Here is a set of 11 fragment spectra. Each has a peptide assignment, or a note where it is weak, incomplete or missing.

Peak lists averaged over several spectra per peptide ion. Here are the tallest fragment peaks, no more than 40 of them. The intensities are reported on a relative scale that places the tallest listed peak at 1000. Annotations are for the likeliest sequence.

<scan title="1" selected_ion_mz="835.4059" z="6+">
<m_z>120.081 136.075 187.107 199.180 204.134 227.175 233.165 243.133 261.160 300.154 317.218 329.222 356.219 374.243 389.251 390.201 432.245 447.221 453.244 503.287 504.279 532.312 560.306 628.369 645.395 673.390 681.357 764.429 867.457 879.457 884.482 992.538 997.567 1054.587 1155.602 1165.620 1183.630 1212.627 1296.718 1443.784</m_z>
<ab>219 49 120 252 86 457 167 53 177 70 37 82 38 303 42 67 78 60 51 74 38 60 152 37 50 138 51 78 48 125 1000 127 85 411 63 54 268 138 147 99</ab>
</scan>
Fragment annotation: 120.081 -> F immonium, 136.075 -> Y immonium, 389.251 -> y3, 504.279 -> y4, 764.429 -> y6, 879.457 -> y7, 992.538 -> y8, 1155.602 -> y9, 1212.627 -> y10
Suggested sequence: NDLIEAVRAENPDIQQFEC(+57.02)SVFN(+0.98)GVYVTKDVDQGYLDFLDTLR (40%) / NDLIEAVRAEN(+0.98)PDIQQFEC(+57.02)SVFNGVYVTKDVDQGYLDFLDTLR (10%) / N(+0.98)DLIEAVRAENPDIQQFEC(+57.02)SVFNGVYVTKDVDQGYLDFLDTLR (5%) / another sequence or form (45%)

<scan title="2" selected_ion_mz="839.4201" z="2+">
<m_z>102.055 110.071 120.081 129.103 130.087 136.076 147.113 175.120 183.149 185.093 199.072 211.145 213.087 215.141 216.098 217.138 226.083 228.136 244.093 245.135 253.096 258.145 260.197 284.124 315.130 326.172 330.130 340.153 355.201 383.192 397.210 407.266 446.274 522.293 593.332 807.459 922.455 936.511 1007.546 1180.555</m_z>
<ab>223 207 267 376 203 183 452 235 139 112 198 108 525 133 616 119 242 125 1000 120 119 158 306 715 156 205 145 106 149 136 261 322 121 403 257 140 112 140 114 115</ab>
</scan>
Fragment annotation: 102.055 -> E immonium, 120.081 -> F immonium, 129.103 -> y1-H2O, 130.087 -> y1-NH3, 147.113 -> y1, 215.141 -> int TL, 216.098 -> a2, 226.083 -> b2-H2O, 228.136 -> int LN, 244.093 -> b2, 260.197 -> y2, 315.130 -> int NEA, 340.153 -> b3-NH3, 407.266 -> y3, 522.293 -> y4, 593.332 -> y5, 807.459 -> y7, 936.511 -> y8, 1007.546 -> y9
Suggested sequence: NELNEAAETLAN(+0.98)FLK (99%)
Explained intensity: 57%; Backbone bonds with an ion: 9 of 14; Order not shown by the fragments: N1-E2, L3-A6, T9-L10

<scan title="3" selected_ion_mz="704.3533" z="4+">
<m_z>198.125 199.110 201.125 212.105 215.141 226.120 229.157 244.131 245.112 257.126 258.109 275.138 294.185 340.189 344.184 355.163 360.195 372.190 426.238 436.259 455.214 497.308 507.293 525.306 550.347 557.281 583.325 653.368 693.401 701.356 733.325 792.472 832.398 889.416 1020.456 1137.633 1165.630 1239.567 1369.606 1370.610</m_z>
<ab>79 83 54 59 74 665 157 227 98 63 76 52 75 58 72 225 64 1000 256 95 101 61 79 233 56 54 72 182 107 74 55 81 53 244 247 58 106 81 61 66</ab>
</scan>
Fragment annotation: 257.126 -> y2-H2O, 258.109 -> y2-NH3, 275.138 -> y2, 340.189 -> int PLE, 355.163 -> y3-NH3, 372.190 -> y3, 436.259 -> int PAVPA, 455.214 -> int PLED, 507.293 -> int PAIPQ, 653.368 -> y6, 701.356 -> int PLEDFV, 733.325 -> b6, 832.398 -> b7, 889.416 -> b8, 1020.456 -> b9, 1369.606 -> b12, 1370.610 -> b12 iso1
Suggested sequence: MPLEDFVGMFAMPTLN(+0.98)VPAVPAIPQQ (90%)
Explained intensity: 49%; Backbone bonds with an ion: 8 of 25; Order not shown by the fragments: M1-F6, F10-M12, P13-V20, P21-I23

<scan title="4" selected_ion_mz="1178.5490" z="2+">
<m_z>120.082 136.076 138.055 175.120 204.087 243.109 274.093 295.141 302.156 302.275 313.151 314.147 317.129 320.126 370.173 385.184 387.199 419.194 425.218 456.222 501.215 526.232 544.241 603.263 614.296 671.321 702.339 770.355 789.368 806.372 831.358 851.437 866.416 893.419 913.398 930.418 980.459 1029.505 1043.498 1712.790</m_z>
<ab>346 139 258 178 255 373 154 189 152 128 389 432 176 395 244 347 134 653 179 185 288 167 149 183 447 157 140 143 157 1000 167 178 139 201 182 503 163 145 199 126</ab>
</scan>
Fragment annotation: 136.076 -> Y immonium, 243.109 -> b2, 295.141 -> int PSQ-H2O, 302.156 -> int GML, 313.151 -> int PSQ, 314.147 -> b3, 317.129 -> int QGM, 370.173 -> int PSQG, 385.184 -> b4, 419.194 -> y4-H2O, 456.222 -> b5, 501.215 -> int PSQGM, 603.263 -> b6, 614.296 -> int PSQGML, 789.368 -> y8-NH3, 806.372 -> y8, 831.358 -> b9, 866.416 -> b10-CH4SO, 893.419 -> y9, 913.398 -> b10-NH3, 930.418 -> b10, 980.459 -> y10, 1043.498 -> b11
Suggested sequence: NQAAAM(+15.99)GGNVIYGISSPSQGMLSS (90%)
Explained intensity: 68%; Backbone bonds with an ion: 11 of 23; Order not shown by the fragments: N1-Q2, G7-N9, Y12-I14, P17-S24

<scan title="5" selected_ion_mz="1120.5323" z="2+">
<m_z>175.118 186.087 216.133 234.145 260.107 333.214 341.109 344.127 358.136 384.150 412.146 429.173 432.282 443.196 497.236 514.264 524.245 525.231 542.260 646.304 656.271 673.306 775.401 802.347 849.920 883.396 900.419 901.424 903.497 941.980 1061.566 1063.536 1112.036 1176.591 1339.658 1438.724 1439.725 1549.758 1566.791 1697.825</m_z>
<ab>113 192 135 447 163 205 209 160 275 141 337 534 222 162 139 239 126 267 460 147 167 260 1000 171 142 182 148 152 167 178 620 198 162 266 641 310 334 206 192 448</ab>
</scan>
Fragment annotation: 186.087 -> b2, 216.133 -> y2-H2O, 234.145 -> y2, 333.214 -> y3, 341.109 -> b4-NH3, 344.127 -> int PMD, 358.136 -> b4, 412.146 -> b5-NH3, 429.173 -> b5, 432.282 -> y4, 443.196 -> int PMDV, 514.264 -> a6, 524.245 -> b6-H2O, 525.231 -> b6-NH3, 542.260 -> b6, 656.271 -> b7-NH3, 775.401 -> y7, 802.347 -> b8, 883.396 -> b9-H2O, 903.497 -> y8, 1061.566 -> y10, 1176.591 -> y11, 1339.658 -> y12, 1438.724 -> y13, 1439.725 -> y13 iso1, 1549.758 -> y14-H2O
Suggested sequence: NAGDAIMQ(+0.98)VYDGTKPMDVVSK (98%)
Explained intensity: 76%; Backbone bonds with an ion: 13 of 20; Order not shown by the fragments: N1-A2, G3-D4, M7-Q8, G12-T13, P15-D17, S20-K21

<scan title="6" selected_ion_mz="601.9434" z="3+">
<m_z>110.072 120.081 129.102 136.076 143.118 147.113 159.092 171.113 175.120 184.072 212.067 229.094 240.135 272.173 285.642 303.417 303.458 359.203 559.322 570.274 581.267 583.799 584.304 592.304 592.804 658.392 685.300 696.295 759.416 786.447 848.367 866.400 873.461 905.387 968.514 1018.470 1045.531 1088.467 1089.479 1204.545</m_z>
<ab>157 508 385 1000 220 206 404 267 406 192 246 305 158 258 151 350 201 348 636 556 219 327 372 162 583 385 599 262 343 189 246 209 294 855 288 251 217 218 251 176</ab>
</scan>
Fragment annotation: 110.072 -> H immonium, 136.076 -> Y immonium, 159.092 -> W immonium, 175.120 -> y1, 212.067 -> b2-NH3, 229.094 -> b2, 285.642 -> y5²⁺, 570.274 -> y5, 685.300 -> y6, 848.367 -> y7, 905.387 -> y8, 1018.470 -> y9, 1204.545 -> y10
Suggested sequence: NNSQGVWLGYN(+0.98)SGNHR (99%)
Explained intensity: 40%; Backbone bonds with an ion: 8 of 15; Order not shown by the fragments: S3-V6, S12-H15

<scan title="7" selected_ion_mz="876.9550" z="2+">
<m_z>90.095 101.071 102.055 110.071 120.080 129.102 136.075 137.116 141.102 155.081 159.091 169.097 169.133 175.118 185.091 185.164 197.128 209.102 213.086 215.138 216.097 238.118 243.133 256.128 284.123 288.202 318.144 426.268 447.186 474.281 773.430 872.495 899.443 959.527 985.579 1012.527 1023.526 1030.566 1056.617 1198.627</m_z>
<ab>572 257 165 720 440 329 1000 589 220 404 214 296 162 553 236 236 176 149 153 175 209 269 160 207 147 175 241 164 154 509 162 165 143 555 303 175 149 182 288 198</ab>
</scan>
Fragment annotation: 101.071 -> Q immonium, 110.071 -> H immonium, 159.091 -> W immonium, 175.118 -> y1, 216.097 -> b2, 288.202 -> y2, 474.281 -> y3, 773.430 -> y6, 872.495 -> y7, 985.579 -> y8, 1056.617 -> y9
Suggested sequence: NTTQN(+0.98)HALVLADWLR (90%) / N(+0.98)TTQNHALVLADWLR (5%)
Explained intensity: 31%; Backbone bonds with an ion: 8 of 14; Order not shown by the fragments: N1-T2, T3-H6, L10-D12

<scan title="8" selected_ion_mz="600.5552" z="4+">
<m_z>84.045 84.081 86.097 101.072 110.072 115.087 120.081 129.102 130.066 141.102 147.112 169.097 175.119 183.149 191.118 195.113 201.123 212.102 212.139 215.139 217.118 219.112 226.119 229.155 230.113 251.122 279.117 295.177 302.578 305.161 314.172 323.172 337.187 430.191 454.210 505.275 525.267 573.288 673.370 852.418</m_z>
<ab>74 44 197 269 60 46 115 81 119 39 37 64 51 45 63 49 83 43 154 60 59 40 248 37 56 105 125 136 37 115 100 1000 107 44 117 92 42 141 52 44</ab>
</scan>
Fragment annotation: 84.045 -> E-H2O immonium, 101.072 -> Q immonium, 141.102 -> a2, 169.097 -> b2, 337.187 -> b4, 430.191 -> y4, 505.275 -> b6, 673.370 -> b8
Suggested sequence: PAPAPAPAPAPAPAPQADAPAAAPQGE (60%) / another sequence or form (40%)

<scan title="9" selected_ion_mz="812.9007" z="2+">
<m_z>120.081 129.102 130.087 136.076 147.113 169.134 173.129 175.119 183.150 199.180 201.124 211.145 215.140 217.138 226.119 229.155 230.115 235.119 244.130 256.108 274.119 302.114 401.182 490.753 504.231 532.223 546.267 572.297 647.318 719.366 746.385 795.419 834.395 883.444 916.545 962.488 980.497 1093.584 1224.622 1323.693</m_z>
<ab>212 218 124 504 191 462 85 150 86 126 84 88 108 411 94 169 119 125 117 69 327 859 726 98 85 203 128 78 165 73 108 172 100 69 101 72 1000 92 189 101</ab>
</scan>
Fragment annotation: 120.081 -> F immonium, 129.102 -> y1-H2O, 130.087 -> y1-NH3, 147.113 -> y1, 173.129 -> int VT-CO, 183.150 -> int IP-CO, 201.124 -> int VT, 211.145 -> int IP, 235.119 -> int PH, 244.130 -> y2-H2O, 274.119 -> a2, 302.114 -> b2, 401.182 -> b3, 490.753 -> y8²⁺, 504.231 -> a4, 532.223 -> b4, 546.267 -> y4, 572.297 -> int PHVTH, 647.318 -> y5, 719.366 -> int PHVTHF, 746.385 -> y6, 883.444 -> y7, 962.488 -> y8-H2O, 980.497 -> y8, 1093.584 -> y9, 1224.622 -> y10, 1323.693 -> y11
Suggested sequence: N(+0.98)WVMIPHVTHFDK (99%)
Explained intensity: 69%; Backbone bonds with an ion: 9 of 12; Order not shown by the fragments: N1-W2, H10-D12

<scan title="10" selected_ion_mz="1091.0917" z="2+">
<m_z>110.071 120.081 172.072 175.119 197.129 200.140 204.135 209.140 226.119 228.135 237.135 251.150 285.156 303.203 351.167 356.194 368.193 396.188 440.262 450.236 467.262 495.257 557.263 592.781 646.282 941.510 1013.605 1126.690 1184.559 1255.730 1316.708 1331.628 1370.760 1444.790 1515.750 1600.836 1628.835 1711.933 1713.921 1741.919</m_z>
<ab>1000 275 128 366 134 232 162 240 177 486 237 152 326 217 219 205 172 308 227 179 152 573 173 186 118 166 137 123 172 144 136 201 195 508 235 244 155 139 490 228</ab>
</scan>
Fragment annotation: 175.119 -> y1, 200.140 -> a2, 228.135 -> b2, 285.156 -> b3, 356.194 -> b4, 1013.605 -> y9, 1126.690 -> y10, 1255.730 -> y11, 1370.760 -> y12
Suggested sequence: NLGAIN(+0.98)NLDELEELAILAVR (65%) / NLGAINN(+0.98)LDELEELAILAVR (25%)

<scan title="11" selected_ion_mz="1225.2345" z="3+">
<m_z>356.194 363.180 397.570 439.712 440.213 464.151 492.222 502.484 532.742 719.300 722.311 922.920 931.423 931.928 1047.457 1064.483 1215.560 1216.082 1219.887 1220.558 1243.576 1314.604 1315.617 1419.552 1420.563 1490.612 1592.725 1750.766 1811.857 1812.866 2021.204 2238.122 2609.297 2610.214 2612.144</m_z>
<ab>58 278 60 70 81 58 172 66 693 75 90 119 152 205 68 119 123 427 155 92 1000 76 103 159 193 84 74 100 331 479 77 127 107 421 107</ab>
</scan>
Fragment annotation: 363.180 -> y3, 439.712 -> y7²⁺, 492.222 -> y4, 532.742 -> y9²⁺, 722.311 -> y6, 922.920 -> y16-NH3²⁺, 931.423 -> y16²⁺, 931.928 -> y16²⁺ iso1, 1047.457 -> y9-NH3, 1064.483 -> y9, 1215.560 -> y22²⁺, 1315.617 -> b11, 1419.552 -> y12-NH3, 1420.563 -> y12-NH3 iso1, 1490.612 -> y13-NH3, 1812.866 -> b16, 2238.122 -> b20, 2610.214 -> b23
Suggested sequence: N(+0.98)QLEVMREQDAPITADQLLAPC(+57.02)DGERTEEGMR (60%) / NQLEVMREQDAPITADQ(+0.98)LLAPC(+57.02)DGERTEEGMR (30%)

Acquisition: The sample was obtained from Escherichia coli. These are HCD spectra.